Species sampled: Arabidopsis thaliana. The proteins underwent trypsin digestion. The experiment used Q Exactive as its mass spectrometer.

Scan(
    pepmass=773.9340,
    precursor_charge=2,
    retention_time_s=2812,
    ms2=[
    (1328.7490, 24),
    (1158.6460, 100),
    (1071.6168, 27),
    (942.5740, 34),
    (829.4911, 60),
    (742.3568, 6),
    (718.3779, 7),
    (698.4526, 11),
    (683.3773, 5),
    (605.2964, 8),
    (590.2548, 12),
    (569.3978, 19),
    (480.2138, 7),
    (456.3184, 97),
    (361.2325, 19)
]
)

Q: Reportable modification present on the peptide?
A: No, there is none to report.

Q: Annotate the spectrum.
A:
m/z 456.3184: y4
m/z 569.3978: y5
m/z 698.4526: y6
m/z 829.4911: y7
m/z 942.5740: y8
m/z 1071.6168: y9
m/z 1158.6460: y10
m/z 1328.7490: y12
m/z 605.2964: b6
m/z 718.3779: b7

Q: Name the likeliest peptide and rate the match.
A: FAGLSEIMEIPVLK
Confidence: very high, 99%